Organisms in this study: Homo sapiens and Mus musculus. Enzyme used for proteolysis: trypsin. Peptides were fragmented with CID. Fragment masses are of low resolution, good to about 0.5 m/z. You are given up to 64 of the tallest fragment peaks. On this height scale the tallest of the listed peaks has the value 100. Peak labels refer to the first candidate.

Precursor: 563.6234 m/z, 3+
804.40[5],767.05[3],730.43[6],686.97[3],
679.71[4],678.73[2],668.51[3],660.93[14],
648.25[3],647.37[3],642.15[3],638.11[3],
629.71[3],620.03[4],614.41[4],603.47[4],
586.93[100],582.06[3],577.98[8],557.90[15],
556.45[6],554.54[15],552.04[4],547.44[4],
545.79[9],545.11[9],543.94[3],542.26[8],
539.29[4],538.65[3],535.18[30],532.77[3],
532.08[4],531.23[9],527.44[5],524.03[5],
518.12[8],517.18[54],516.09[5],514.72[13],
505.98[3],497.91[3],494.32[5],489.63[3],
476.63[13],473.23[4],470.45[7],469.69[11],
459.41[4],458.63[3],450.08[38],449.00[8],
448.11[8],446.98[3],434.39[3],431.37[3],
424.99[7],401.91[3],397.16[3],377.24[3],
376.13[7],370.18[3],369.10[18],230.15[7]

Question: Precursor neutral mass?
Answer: First m/z − 1.00728, then × 3: 1687.848 Da.

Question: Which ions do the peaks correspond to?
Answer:
y3 +PPR: 369.10
y7: 804.40
y11²⁺: 586.93
y13³⁺ +GD: 449.00
b3 +[+229.1629]-DGD: 517.18
b4 +P: 614.41
b9²⁺: 535.18
b11²⁺ +NH: 660.93
b8-H2O²⁺: 469.69
p-H2O³⁺: 557.90
y3 13C: 370.18
b3 13C: 518.12

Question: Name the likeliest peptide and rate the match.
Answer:
1. [+229.1629]-DGDPPSSALNHPPR (confidence 0.95)

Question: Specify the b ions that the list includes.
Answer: b3, b4, b9 and b11.

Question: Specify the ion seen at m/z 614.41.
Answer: The peak at m/z 614.41 comes from b4, that is, the first 4 residues (DGDP), charge 1+.

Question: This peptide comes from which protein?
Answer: 480-kDa ankyrinG (Ank3, W6PPR4, Mus musculus), residues 2927 to 2940.